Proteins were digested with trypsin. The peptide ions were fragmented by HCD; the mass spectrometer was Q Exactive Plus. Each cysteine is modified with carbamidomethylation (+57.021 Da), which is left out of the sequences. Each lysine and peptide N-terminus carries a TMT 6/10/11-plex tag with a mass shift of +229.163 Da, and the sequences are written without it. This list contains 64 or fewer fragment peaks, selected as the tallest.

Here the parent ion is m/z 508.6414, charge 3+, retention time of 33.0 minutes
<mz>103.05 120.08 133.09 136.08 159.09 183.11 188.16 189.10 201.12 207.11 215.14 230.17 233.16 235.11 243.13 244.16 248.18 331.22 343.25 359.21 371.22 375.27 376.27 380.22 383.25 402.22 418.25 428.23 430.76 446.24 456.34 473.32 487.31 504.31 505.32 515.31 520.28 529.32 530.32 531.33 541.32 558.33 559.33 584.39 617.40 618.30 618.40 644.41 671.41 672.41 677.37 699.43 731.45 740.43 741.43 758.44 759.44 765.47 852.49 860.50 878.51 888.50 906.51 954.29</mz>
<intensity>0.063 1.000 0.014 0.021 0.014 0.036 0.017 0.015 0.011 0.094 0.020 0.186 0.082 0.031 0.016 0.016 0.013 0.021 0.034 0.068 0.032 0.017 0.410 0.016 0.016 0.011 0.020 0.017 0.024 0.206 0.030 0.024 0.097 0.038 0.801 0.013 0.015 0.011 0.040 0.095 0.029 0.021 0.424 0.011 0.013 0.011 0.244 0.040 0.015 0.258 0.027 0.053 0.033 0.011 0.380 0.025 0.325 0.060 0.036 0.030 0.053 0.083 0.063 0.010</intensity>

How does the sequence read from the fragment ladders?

A precursor at m/z 508.6414 with charge 3+ means a neutral mass of 1522.902 Da.

Here is the y series, read from the C-terminus and starting from water plus a proton (19.018):
y1 376.27: +357.25 = K(+229.16)
y2 505.32: +129.05 = E
y3 618.40: +113.08 = L/I
y4 765.47: +147.07 = F
y5 852.49: +87.02 = S
From the last y ion to the whole peptide (MH+): 671.42 = residues not identified by this step

b series | from N-terminus | start H+ (1.007):
b1 359.21: +358.20 = E with the terminal +229.16
b2 446.24: +87.03 = S
b3 559.33: +113.09 = L/I
b4 672.41: +113.08 = L/I
b5 759.44: +87.03 = S
b6 906.51: +147.07 = F
From the end of the b ladder to the whole peptide (MH+, less water): 599.39 = residues not identified by this step

The match is the peptide ESLLSFIEK. Its calculated mass is 1522.901 Da. The steps do not tell L from I, so the letters chosen there are not shown by the ladders.

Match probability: 0.99
Assigned peaks:
- immonium F, 120.08
- y2, 505.32
- b3, 559.33
- y1, 376.27
- b5-H2O, 741.43
- b5, 759.44
- b4, 672.41
- y3, 618.40
- b2, 446.24
- whole tag, 230.17
- y2-H2O, 487.31
- a3, 531.33
- SF-CO internal, 207.11
- b6-H2O, 888.50
- b1, 359.21
- b6, 906.51
- y4, 765.47
- a6, 878.51
- a4, 644.41
- y5, 852.49
- SL-H2O internal, 183.11
- a5, 731.45
- SF internal, 235.11
- b3-H2O, 541.32
- a1, 331.22
- a2, 418.25
- IE-CO internal, 215.14
- b2-H2O, 428.23
- IE internal, 243.13
- y2-H2O^2, 244.16
- SL internal, 201.12